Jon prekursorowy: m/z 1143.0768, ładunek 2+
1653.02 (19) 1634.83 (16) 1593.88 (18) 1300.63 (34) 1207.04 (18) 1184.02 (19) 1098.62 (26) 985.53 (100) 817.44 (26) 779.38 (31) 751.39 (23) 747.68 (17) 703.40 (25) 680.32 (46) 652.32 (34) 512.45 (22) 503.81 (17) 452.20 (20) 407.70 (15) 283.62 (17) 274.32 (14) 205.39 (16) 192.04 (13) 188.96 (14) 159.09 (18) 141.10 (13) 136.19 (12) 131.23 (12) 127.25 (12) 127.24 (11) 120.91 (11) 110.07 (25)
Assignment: IDAGWHVYSTGLPAGGPTSASIK
Assignment confidence: 0.90
Elemental formula: C103H157N27O32; Theoretical neutral mass: 2284.1488 Da; Neutral mass: 2284.139 Da
Matched peaks:
985.53,y11
680.32,b6
1300.63,b12
652.32,a6
779.38,b7
817.44,y9
1098.62,y12
703.40,y7
110.07,immonium H
751.39,a7
452.20,int. AGWH
159.09,immonium W

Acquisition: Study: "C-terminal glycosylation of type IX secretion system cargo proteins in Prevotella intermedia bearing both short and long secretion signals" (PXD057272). The sample was sourced from Prevotella intermedia ATCC 25611 = DSM 20706. Sample conditions: strain: ATCC 25611; medium: brain-heart infusion and tryptic soy broth with hemin, vitamin K and cysteine; time: 24 h growth. Digestion protease: trypsin. The instrument used was Orbitrap Fusion Lumos.